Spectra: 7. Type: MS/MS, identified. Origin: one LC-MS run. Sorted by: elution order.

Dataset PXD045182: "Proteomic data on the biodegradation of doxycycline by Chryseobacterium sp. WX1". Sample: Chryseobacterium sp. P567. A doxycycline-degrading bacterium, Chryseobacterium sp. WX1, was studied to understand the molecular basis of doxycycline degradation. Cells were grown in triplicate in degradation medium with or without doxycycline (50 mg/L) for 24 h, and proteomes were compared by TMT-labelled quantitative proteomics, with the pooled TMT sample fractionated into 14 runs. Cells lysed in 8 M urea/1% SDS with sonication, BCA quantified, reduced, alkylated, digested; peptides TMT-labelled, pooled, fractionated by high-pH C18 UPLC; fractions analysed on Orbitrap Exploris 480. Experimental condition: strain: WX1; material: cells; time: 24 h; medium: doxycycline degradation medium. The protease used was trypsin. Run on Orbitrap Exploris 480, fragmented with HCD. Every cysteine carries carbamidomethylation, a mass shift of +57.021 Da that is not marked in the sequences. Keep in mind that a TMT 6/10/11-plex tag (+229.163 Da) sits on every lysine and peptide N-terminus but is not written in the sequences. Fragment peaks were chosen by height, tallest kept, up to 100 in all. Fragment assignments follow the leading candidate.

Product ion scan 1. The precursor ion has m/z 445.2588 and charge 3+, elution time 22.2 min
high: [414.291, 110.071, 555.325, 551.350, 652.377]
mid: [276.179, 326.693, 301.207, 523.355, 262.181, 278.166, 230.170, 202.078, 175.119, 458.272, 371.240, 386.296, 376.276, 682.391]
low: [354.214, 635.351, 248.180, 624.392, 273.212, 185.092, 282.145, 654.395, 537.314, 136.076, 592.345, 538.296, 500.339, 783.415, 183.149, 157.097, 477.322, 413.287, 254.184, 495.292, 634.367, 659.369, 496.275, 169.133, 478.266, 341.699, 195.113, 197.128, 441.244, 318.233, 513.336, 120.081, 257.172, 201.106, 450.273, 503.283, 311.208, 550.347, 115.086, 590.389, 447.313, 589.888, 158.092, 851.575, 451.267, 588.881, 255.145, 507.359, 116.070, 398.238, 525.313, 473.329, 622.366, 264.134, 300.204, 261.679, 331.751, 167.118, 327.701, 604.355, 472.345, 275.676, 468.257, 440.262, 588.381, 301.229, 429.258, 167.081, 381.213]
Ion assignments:
| m/z | ion |
|---|---|
| 175.119 | y1 |
| 371.240 | y3 |
| 458.272 | y4 |
| 555.325 | y5 |
| 278.166 | y5^2+ |
| 652.377 | y6 |
| 326.693 | y6^2+ |
| 783.415 | y7 |
| 301.207 | b1 |
| 414.291 | b2 |
| 551.350 | b3 |
| 276.179 | b3^2+ |
| 682.391 | b4 |
| 341.699 | b4^2+ |
| 158.092 | y1-NH3 |
| 354.214 | y3-NH3 |
| 440.262 | y4-H2O |
| 441.244 | y4-NH3 |
| 537.314 | y5-H2O |
| 538.296 | y5-NH3 |
| 634.367 | y6-H2O |
| 635.351 | y6-NH3 |
| 273.212 | a1 |
| 386.296 | a2 |
| 523.355 | a3 |
| 654.395 | a4 |
| 157.097 | int(PS-CO) |
| 167.081 | int(PS-H2O) |
| 167.118 | int(PP-CO) |
| 169.133 | int(PV-CO) |
| 185.092 | int(PS) |
| 195.113 | int(PP) |
| 197.128 | int(PV) |
| 264.134 | int(PPS-H2O) |
| 282.145 | int(PPS) |
| 381.213 | int(PSPV) |
| 478.266 | int(PPSPV) |
| 110.071 | immonium H |
| 230.170 | whole tag |
Call: ALHMPPSPVR (firm)
Modifications: only the fixed ones
Chemical formula: C57[13C]4H101N16[15N]O14S
Cleavages seen: 8 of 9

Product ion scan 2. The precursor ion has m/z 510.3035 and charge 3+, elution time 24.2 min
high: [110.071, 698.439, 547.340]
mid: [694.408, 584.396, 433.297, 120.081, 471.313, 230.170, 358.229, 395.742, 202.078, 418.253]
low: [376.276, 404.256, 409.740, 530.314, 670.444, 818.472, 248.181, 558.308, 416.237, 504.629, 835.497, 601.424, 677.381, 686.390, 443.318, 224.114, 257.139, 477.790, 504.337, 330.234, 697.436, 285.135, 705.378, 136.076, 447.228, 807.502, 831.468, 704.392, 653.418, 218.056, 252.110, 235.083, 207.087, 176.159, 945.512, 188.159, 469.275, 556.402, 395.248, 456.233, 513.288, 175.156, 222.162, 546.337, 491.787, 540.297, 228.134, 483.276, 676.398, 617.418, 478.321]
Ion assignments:
| m/z | ion |
|---|---|
| 376.276 | y1 |
| 433.297 | y2 |
| 547.340 | y3 |
| 694.408 | y4 |
| 831.468 | y5 |
| 416.237 | y5^2+ |
| 945.512 | y6 |
| 358.229 | b1 |
| 471.313 | b2 |
| 584.396 | b3 |
| 698.439 | b4 |
| 835.497 | b5 |
| 418.253 | b5^2+ |
| 491.787 | b6^2+ |
| 530.314 | y3-NH3 |
| 676.398 | y4-H2O |
| 677.381 | y4-NH3 |
| 818.472 | b5-NH3 |
| 409.740 | b5-NH3^2+ |
| 483.276 | b6-NH3^2+ |
| 540.297 | b7-NH3^2+ |
| 330.234 | a1 |
| 443.318 | a2 |
| 556.402 | a3 |
| 670.444 | a4 |
| 807.502 | a5 |
| 504.629 | precursor-NH3^3+ |
| 224.114 | int(NH-CO) |
| 228.134 | int(LN) |
| 252.110 | int(NH) |
| 257.139 | int(HF-CO) |
| 285.135 | int(HF) |
| 110.071 | immonium H |
| 120.081 | immonium F |
| 230.170 | whole tag |
Call: QILNHFNGK (firm)
Modifications: only the fixed ones
Chemical formula: C64[13C]8H115N17[15N]2O17
Cleavages seen: 8 of 8
Protein match: Response regulator transcription factor (EU348_18570, A0A411DRS7)

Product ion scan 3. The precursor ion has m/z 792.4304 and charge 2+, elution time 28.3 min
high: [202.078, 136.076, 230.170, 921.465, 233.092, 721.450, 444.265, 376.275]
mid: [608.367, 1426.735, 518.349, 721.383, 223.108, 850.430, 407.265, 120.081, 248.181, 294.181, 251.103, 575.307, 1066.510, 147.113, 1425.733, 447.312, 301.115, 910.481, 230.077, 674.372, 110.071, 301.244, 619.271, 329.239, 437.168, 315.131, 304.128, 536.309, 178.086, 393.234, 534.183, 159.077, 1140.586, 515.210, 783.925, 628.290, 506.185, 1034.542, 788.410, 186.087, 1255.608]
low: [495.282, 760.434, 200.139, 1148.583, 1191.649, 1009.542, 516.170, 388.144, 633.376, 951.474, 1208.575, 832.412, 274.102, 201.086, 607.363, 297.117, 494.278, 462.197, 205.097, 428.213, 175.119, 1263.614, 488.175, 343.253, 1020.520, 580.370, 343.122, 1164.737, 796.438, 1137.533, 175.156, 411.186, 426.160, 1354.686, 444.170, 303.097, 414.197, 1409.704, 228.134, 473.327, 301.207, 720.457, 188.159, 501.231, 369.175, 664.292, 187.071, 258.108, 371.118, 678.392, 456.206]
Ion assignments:
| m/z | ion |
|---|---|
| 376.275 | y1 |
| 447.312 | y2 |
| 518.349 | y3 |
| 633.376 | y4 |
| 796.438 | y5 |
| 910.481 | y6 |
| 1009.542 | y7 |
| 1140.586 | y8 |
| 1255.608 | y9 |
| 329.239 | b1 |
| 444.265 | b2 |
| 575.307 | b3 |
| 674.372 | b4 |
| 788.410 | b5 |
| 951.474 | b6 |
| 1066.510 | b7 |
| 1137.533 | b8 |
| 1208.575 | b9 |
| 301.244 | a1 |
| 783.925 | precursor-NH3^2+ |
| 258.108 | int(DAA) |
| 136.076 | immonium Y |
| 230.170 | whole tag |
Call: VDMVNYDAAK (firm)
Modifications: only the fixed ones
Chemical formula: C64[13C]8H116N14[15N]2O21S
Cleavages seen: 9 of 9
Protein match: histidine kinase (EU348_01795, A0A411DHV0)

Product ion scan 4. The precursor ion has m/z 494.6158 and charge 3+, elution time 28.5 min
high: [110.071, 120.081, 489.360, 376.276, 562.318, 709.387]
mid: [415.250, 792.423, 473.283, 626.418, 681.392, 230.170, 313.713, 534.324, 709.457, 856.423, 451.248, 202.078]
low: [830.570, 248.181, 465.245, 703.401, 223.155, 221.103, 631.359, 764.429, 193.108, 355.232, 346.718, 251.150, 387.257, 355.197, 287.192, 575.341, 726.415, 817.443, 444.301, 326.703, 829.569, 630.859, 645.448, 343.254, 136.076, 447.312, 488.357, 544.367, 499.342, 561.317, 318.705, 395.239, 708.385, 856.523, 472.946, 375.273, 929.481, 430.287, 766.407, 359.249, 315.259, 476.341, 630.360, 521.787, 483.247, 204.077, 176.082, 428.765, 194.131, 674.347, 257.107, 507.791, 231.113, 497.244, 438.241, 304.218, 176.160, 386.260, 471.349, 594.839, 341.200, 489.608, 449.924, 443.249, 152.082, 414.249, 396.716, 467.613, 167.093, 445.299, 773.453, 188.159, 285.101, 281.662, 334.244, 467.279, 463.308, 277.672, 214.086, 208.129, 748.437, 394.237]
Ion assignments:
| m/z | ion |
|---|---|
| 376.276 | y1 |
| 489.360 | y2 |
| 626.418 | y3 |
| 313.713 | y3^2+ |
| 773.453 | y4 |
| 287.192 | b1 |
| 415.250 | b2 |
| 562.318 | b3 |
| 709.387 | b4 |
| 856.423 | b5 |
| 497.244 | b6^2+ |
| 359.249 | y1-NH3 |
| 471.349 | y2-H2O |
| 709.457 | y4-CH4SO |
| 856.523 | y5-CH4SO |
| 792.423 | b5-CH4SO |
| 929.481 | b6-CH4SO |
| 387.257 | a2 |
| 534.324 | a3 |
| 681.392 | a4 |
| 473.283 | precursor-CH4SO^3+ |
| 223.155 | int(HL-CO) |
| 251.150 | int(HL) |
| 257.107 | int(M[Oxidation]H-CO) |
| 285.101 | int(M[Oxidation]H) |
| 110.071 | immonium H |
| 120.081 | immonium F |
| 230.170 | whole tag |
Call: GQFFM[Oxidation]HLK (firm)
Modifications: oxidation on M5
Chemical formula: C64[13C]8H110N14[15N]2O15S
Cleavages seen: 7 of 7

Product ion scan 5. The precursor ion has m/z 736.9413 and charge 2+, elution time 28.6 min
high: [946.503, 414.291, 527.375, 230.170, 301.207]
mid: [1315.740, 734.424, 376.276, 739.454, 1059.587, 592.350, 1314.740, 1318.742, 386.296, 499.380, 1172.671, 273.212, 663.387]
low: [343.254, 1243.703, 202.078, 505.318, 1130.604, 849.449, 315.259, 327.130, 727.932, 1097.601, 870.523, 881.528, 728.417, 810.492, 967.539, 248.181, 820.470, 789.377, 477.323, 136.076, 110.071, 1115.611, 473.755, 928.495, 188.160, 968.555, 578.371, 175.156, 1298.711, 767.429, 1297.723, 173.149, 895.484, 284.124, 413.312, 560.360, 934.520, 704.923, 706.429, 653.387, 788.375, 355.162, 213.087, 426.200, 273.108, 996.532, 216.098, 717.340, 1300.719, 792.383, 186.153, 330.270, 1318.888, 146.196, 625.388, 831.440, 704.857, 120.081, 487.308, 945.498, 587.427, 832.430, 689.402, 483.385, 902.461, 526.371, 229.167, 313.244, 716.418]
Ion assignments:
| m/z | ion |
|---|---|
| 376.276 | y1 |
| 505.318 | y2 |
| 592.350 | y3 |
| 663.387 | y4 |
| 734.424 | y5 |
| 849.449 | y6 |
| 946.503 | y7 |
| 473.755 | y7^2+ |
| 1059.587 | y8 |
| 1172.671 | y9 |
| 301.207 | b1 |
| 414.291 | b2 |
| 527.375 | b3 |
| 739.454 | b5 |
| 810.492 | b6 |
| 881.528 | b7 |
| 968.555 | b8 |
| 1097.601 | b9 |
| 487.308 | y2-H2O |
| 716.418 | y5-H2O |
| 831.440 | y6-H2O |
| 832.430 | y6-NH3 |
| 928.495 | y7-H2O |
| 273.212 | a1 |
| 386.296 | a2 |
| 499.380 | a3 |
| 727.932 | precursor-H2O^2+ |
| 213.087 | int(PD) |
| 284.124 | int(PDA) |
| 355.162 | int(PDAA) |
| 230.170 | whole tag |
Call: ALLPDAASEK (firm)
Modifications: only the fixed ones
Chemical formula: C60[13C]8H115N13[15N]2O20
Cleavages seen: 9 of 9
Protein match: Uncharacterized protein (EU348_21765, A0A411DTM3)

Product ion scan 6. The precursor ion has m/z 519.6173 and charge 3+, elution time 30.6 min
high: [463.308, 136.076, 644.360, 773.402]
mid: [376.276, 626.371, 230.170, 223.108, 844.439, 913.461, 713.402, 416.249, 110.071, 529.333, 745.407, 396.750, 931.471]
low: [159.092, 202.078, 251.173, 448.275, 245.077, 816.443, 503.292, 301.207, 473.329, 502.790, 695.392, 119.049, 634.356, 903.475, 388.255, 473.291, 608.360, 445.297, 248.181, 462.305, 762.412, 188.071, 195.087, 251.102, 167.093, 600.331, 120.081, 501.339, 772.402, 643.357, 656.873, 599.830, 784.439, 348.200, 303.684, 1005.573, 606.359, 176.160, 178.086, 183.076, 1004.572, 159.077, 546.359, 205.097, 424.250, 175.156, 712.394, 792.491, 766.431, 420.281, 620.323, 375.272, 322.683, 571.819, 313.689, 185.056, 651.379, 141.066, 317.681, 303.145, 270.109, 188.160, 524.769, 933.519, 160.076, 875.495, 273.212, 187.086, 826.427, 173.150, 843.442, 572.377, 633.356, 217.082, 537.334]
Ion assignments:
| m/z | ion |
|---|---|
| 376.276 | y1 |
| 463.308 | y2 |
| 626.371 | y3 |
| 313.689 | y3^2+ |
| 713.402 | y4 |
| 784.439 | y5 |
| 416.249 | b1 |
| 529.333 | b2 |
| 644.360 | b3 |
| 773.402 | b4 |
| 844.439 | b5 |
| 931.471 | b6 |
| 445.297 | y2-H2O |
| 608.360 | y3-H2O |
| 695.392 | y4-H2O |
| 348.200 | y4-H2O^2+ |
| 766.431 | y5-H2O |
| 826.427 | b5-H2O |
| 913.461 | b6-H2O |
| 388.255 | a1 |
| 501.339 | a2 |
| 745.407 | a4 |
| 816.443 | a5 |
| 903.475 | a6 |
| 141.066 | int(AS-H2O) |
| 159.077 | int(AS) |
| 217.082 | int(DE-CO) |
| 223.108 | int(SY-CO) |
| 245.077 | int(DE) |
| 251.102 | int(SY) |
| 136.076 | immonium Y |
| 159.092 | immonium W |
| 230.170 | whole tag |
Call: WIDEASYSK (firm)
Modifications: only the fixed ones
Chemical formula: C66[13C]8H111N13[15N]2O21
Cleavages seen: 8 of 8
Protein match: Uncharacterized protein (EU348_15510, A0A411DQB8)

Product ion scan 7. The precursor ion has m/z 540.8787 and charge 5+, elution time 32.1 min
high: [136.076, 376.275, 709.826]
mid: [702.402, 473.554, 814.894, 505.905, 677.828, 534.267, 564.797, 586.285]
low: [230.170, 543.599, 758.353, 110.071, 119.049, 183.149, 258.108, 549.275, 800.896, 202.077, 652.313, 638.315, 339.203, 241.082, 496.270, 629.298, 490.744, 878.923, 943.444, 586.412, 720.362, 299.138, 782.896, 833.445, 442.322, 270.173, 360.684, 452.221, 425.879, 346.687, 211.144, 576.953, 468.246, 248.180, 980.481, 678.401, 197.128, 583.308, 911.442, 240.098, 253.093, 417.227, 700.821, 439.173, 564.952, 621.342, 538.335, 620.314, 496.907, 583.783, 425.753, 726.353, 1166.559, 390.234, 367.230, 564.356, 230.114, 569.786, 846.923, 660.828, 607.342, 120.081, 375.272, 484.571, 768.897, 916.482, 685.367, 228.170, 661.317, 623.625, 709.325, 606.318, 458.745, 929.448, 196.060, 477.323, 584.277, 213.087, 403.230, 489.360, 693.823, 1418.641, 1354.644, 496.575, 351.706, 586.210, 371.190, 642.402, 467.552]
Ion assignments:
| m/z | ion |
|---|---|
| 376.275 | y1 |
| 270.173 | y2^2+ |
| 702.402 | y3 |
| 351.706 | y3^2+ |
| 367.230 | b1 |
| 496.270 | b2 |
| 583.308 | b3 |
| 720.362 | b4 |
| 360.684 | b4^2+ |
| 833.445 | b5 |
| 417.227 | b5^2+ |
| 980.481 | b6 |
| 490.744 | b6^2+ |
| 1166.559 | b7 |
| 583.783 | b7^2+ |
| 652.313 | b8^2+ |
| 1418.641 | b9 |
| 709.826 | b9^2+ |
| 473.554 | b9^3+ |
| 758.353 | b10^2+ |
| 505.905 | b10^3+ |
| 814.894 | b11^2+ |
| 543.599 | b11^3+ |
| 878.923 | b12^2+ |
| 586.285 | b12^3+ |
| 943.444 | b13^2+ |
| 629.298 | b13^3+ |
| 916.482 | b6-CH4SO |
| 1354.644 | b9-CH4SO |
| 700.821 | b9-H2O^2+ |
| 183.149 | int(PL-CO) |
| 211.144 | int(PL) |
| 213.087 | int(DP) |
| 230.114 | int(QE-CO) |
| 240.098 | int(QE-H2O) |
| 253.093 | int(HD) |
| 258.108 | int(QE) |
| 339.203 | int(PLQ) |
| 371.190 | int(LQE) |
| 439.173 | int(WHD) |
| 468.246 | int(PLQE) |
| 586.210 | int(M[Oxidation]WHD) |
| 110.071 | immonium H |
| 136.076 | immonium Y |
| 230.170 | whole tag |
Call: HESHLM[Oxidation]WHDPLQEIYYK (firm)
Modifications: oxidation on M6
Chemical formula: C119[13C]8H184N28[15N]2O33S
Cleavages seen: 16 of 16